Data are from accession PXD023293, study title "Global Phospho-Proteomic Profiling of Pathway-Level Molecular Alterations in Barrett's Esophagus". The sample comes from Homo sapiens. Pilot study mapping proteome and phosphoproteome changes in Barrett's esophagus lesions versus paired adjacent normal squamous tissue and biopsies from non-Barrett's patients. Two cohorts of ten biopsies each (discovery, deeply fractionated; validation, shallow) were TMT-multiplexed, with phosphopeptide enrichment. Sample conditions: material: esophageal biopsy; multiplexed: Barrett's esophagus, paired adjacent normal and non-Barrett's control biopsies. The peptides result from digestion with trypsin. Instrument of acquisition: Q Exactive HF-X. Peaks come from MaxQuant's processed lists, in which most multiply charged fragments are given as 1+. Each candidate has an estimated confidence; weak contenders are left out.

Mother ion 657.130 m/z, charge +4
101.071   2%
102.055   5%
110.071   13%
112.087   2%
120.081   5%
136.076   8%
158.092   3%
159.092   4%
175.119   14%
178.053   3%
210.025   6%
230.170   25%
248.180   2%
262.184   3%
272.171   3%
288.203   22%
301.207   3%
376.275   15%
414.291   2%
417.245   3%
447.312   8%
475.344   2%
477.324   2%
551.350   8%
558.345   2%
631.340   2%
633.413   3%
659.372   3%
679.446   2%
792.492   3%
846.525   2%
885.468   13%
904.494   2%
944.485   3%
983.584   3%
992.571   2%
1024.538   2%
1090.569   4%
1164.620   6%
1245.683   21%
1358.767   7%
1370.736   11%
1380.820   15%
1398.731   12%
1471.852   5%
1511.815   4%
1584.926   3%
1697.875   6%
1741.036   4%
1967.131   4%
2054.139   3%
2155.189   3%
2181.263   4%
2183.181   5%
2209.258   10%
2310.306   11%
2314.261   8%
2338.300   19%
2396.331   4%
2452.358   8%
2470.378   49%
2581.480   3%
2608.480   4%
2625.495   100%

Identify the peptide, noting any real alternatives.
(+229.16)-ANQTEK(+229.16)DILLRPELEELR, 0.99

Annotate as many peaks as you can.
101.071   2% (immonium Q)
102.055   5% (immonium E)
110.071   13% (none)
112.087   2% (immonium R-NH3)
120.081   5% (none)
136.076   8% (none)
158.092   3% (y1-NH3)
159.092   4% (none)
175.119   14% (y1)
178.053   3% (none)
210.025   6% (none)
230.170   25% (cleaved tag)
248.180   2% (none)
262.184   3% (none)
272.171   3% (none)
288.203   22% (y2)
301.207   3% (b1)
376.275   15% (none)
414.291   2% (none)
417.245   3% (y3)
447.312   8% (none)
475.344   2% (none)
477.324   2% (none)
551.350   8% (none)
558.345   2% (none)
631.340   2% (none)
633.413   3% (none)
659.372   3% (y5)
679.446   2% (none)
792.492   3% (none)
846.525   2% (none)
885.468   13% (y7)
904.494   2% (none)
944.485   3% (none)
983.584   3% (none)
992.571   2% (none)
1024.538   2% (y8-NH3)
1090.569   4% (none)
1164.620   6% (none)
1245.683   21% (b7)
1358.767   7% (b8)
1370.736   11% (none)
1380.820   15% (y11)
1398.731   12% (none)
1471.852   5% (b9)
1511.815   4% (none)
1584.926   3% (b10)
1697.875   6% (none)
1741.036   4% (b11)
1967.131   4% (b13)
2054.139   3% (none)
2155.189   3% (none)
2181.263   4% (a15)
2183.181   5% (none)
2209.258   10% (b15)
2310.306   11% (a16)
2314.261   8% (none)
2338.300   19% (b16)
2396.331   4% (none)
2452.358   8% (none)
2470.378   49% (none)
2581.480   3% (none)
2608.480   4% (none)
2625.495   100% (precursor)

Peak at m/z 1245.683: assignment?
m/z 1245.683 is due to b7, that is, the first 7 residues (ANQTEKD), charge 1+.